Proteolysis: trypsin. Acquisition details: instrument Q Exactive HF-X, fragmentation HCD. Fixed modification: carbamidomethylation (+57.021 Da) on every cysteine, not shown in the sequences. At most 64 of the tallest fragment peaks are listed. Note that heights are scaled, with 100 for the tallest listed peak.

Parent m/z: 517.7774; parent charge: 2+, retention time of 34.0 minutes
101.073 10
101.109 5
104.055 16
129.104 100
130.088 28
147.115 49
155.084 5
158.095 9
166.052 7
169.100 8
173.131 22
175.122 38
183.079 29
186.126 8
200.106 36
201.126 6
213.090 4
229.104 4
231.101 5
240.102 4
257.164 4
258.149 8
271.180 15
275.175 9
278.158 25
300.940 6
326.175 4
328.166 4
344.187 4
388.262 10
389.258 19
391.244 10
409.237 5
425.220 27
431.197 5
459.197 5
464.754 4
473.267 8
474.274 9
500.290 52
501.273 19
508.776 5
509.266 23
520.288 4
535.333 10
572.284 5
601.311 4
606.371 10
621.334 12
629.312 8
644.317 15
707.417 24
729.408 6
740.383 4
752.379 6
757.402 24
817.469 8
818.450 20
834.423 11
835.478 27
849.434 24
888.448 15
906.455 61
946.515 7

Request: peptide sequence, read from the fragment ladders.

Converting the precursor at m/z 517.7774 (2+) to neutral mass gives 1033.540 Da.

y ions, from the C-terminus, starting at water plus a proton (19.018):
y1 147.115: +128.097 = K
y2 278.158: +131.043 = M
y3 391.244: +113.086 = L/I
y4 520.288: +129.044 = E
y5 621.334: +101.046 = T
y6 752.379: +131.045 = M
y7 849.434: +97.055 = P
y8 906.455: +57.021 = G
From the end of the y ladder to the whole peptide (MH+): 128.09 = K

b-ion series, N-terminus onward, starting at 1.007 (a proton):
b2 186.126: +185.119 = possibly G + K
b? 644.317: +458.191 = an unread stretch
b? 757.402: +113.085 = L/I
b? 888.448: +131.046 = M
Final b -> MH+ less water: 128.09 = K

The peptide KGPMTEIMK is the match, with a theoretical mass of 1033.530 Da. Caveat: nothing in these steps tells L from I.

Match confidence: probable, 90%
Annotation: 101.109 = a1, 104.055 = Imm-M, 129.104 = y1-H2O, 130.088 = y1-NH3, 147.115 = y1, 169.100 = b2-NH3, 186.126 = b2, 278.158 = y2, 326.175 = internal TEI-H2O, 344.187 = internal TEI, 391.244 = y3, 425.220 = y7 2+, 459.197 = internal PMTE, 508.776 = prec-H2O 2+, 509.266 = prec-NH3 2+, 520.288 = y4, 572.284 = internal PMTEI, 621.334 = y5, 644.317 = b6, 729.408 = a7, 740.383 = b7-NH3, 752.379 = y6, 757.402 = b7, 849.434 = y7, 888.448 = b8, 906.455 = y8